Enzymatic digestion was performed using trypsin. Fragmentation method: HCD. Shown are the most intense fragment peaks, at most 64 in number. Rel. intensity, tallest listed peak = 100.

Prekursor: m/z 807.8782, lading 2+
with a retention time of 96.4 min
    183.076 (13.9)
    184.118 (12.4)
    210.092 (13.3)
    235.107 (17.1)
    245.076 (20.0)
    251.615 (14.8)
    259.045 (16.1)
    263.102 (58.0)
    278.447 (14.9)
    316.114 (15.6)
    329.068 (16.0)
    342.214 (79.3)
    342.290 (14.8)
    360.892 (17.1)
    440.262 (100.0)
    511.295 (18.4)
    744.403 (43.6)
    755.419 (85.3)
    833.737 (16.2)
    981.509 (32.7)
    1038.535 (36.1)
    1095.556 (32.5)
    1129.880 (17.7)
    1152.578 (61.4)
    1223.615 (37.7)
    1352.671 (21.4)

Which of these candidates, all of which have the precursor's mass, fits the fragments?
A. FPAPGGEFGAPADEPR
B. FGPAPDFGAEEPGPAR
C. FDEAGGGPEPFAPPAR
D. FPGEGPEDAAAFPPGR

Pick C, FDEAGGGPEPFAPPAR.

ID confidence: secure, 99%
Fragment matches:
  440.26 y(4)
  511.30 y(5)
  755.42 y(7)
  981.51 y(9)
  1038.54 y(10)
  1095.56 y(11)
  1152.58 y(12)
  1223.62 y(13)
  263.10 b(2)
  235.11 a(2)
  245.08 int DE
  316.11 int DEA